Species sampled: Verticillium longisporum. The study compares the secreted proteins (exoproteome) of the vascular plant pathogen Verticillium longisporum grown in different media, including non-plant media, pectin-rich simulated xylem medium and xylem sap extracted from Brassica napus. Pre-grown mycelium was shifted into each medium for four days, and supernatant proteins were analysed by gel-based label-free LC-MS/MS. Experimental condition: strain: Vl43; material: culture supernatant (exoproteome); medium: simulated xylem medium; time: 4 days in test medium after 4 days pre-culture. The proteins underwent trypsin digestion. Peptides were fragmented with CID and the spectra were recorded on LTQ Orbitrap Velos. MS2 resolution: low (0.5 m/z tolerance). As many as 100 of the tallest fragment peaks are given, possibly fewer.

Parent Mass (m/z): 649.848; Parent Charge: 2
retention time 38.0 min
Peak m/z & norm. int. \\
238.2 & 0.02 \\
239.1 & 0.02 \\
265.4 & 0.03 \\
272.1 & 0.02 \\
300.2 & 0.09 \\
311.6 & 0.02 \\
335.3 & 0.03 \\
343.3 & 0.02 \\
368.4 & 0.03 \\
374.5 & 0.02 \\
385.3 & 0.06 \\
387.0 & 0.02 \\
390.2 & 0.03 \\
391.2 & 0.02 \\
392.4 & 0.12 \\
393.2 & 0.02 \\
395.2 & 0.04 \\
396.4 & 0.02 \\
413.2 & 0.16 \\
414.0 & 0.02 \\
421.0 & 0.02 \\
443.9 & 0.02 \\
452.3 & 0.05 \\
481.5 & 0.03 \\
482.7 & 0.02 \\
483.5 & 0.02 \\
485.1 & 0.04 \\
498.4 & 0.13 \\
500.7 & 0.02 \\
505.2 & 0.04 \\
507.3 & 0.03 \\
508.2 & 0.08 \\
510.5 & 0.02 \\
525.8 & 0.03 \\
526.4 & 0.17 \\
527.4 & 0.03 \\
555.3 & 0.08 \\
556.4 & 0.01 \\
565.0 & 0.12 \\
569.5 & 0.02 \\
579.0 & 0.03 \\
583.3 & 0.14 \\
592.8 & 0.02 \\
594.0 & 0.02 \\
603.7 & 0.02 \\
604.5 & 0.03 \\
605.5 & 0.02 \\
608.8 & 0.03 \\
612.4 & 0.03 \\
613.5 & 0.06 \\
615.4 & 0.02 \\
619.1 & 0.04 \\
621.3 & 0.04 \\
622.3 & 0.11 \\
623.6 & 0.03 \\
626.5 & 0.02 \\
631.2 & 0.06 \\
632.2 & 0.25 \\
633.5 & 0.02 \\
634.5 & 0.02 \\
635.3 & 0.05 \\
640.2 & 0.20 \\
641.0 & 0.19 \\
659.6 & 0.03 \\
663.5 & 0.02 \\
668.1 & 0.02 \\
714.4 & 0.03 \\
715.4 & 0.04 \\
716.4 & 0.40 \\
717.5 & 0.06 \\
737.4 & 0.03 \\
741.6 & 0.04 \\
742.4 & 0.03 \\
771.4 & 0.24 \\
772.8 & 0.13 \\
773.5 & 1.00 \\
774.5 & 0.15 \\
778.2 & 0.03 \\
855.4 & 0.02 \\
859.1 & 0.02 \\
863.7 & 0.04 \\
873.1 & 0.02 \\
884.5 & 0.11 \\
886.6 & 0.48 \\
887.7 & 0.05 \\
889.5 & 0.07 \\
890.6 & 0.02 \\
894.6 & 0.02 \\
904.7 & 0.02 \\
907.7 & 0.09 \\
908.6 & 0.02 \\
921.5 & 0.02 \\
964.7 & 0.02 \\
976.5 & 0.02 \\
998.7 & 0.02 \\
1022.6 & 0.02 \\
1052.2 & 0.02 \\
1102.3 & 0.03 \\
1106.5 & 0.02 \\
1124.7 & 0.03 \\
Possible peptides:
- LGEIIGGPGLGC[Carbamidomethyl]R (0.99)
Theoretical neutral mass: 1297.6813 Da; Explained intensity: 55%; Cleavages seen: 10 of 12; Measured neutral mass: 1297.681 Da
Fragment matches: 300.2: b3; 335.3: y2; 385.3: a4; 392.4: y3; 393.2: y3 13C; 395.2: b4-H2O; 413.2: b4; 498.4: a5; 505.2: y4; 508.2: b5-H2O; 526.4: b5; 527.4: b5 13C; 565.0: y11++; 583.3: b6; 622.3: b7-H2O; 716.4: y7; 717.5: y7 13C; 737.4: b8; 773.5: y8; 774.5: y8 13C; 886.6: y9; 887.7: y9 13C; 907.7: b10; 908.6: b10 13C; 964.7: b11; 1124.7: b12